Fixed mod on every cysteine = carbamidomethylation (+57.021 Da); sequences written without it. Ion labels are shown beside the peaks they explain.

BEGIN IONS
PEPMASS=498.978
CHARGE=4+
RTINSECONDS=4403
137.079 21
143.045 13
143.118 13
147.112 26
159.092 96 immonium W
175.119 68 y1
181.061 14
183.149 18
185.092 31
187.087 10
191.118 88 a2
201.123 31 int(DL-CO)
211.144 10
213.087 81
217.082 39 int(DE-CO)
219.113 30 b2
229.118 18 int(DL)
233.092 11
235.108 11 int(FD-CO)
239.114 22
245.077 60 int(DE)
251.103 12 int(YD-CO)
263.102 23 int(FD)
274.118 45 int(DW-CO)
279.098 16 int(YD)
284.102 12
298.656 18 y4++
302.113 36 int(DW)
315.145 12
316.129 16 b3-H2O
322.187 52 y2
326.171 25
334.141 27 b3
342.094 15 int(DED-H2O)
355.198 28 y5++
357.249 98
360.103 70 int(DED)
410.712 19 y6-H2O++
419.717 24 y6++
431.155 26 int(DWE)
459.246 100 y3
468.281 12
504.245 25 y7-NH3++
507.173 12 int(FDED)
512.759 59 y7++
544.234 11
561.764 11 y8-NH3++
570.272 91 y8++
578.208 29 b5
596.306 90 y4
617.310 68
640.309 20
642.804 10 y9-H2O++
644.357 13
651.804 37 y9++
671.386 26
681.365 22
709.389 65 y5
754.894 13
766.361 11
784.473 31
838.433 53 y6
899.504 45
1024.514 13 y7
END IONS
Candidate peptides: {"AFDEDLYDWELHHFR": "99%"}
PTMs: none
Formula: C93H121N23O27
Monoisotopic mass: 1991.8802 Da
Bonds covered: 12 of 14
Protein match: Phosphotransferase (MXAN_2042, Q1DAQ2)
Residues: 152-166
Taxon: Myxococcus xanthus
Observed mass: 1991.883 Da

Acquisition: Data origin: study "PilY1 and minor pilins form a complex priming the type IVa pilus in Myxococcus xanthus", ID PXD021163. Sample from Myxococcus xanthus DK 1622. Digested with trypsin. Instrument of acquisition: Q Exactive.